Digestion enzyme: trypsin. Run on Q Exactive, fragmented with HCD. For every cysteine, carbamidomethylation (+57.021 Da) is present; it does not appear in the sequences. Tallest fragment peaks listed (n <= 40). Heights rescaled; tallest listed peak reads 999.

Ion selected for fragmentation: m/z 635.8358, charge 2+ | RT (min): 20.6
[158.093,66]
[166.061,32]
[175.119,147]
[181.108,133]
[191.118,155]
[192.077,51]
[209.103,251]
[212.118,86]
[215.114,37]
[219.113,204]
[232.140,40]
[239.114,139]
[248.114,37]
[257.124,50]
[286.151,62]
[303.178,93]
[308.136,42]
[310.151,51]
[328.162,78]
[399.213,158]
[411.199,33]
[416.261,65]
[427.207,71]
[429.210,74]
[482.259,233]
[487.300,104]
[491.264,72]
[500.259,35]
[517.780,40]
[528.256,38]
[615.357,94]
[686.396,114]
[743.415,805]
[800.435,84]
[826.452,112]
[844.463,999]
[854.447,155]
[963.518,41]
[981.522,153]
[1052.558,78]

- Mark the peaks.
  * 175.119 = y1 +R
* 232.140 = y2 +G
* 303.178 = y3 +A
* 416.261 = y4 +I
* 487.300 = y5 +A
* 615.357 = y6 +Q
* 686.396 = y7 +A
* 743.415 = y8 +G
* 844.463 = y9 +T
* 981.522 = y10 +H
* 491.264 = y10^2
* 1052.558 = y11 +A
* 219.113 = b2 +FA
* 427.207 = b4 +AH
* 528.256 = b5 +T
* 158.093 = y1-NH3
* 215.114 = y2-NH3
* 286.151 = y3-NH3
* 826.452 = y9-H2O
* 963.518 = y10-H2O
* 482.259 = y10-H2O^2
* 517.780 = y11-H2O^2
* 191.118 = a2
* 399.213 = a4
* 500.259 = a5
* 181.108 = int AH-CO
* 209.103 = int AH
* 239.114 = int HT
* 257.124 = int GAQ
* 310.151 = int AHT
* 328.162 = int GAQA

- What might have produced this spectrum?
  FAAHTGAQAIAGR, secure, 99%

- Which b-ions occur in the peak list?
  b2, b4 and b5.

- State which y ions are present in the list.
  y1, y2, y3, y4, y5, y6, y7, y8, y9, y10 and y11.

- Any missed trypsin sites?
  Missed sites: 0.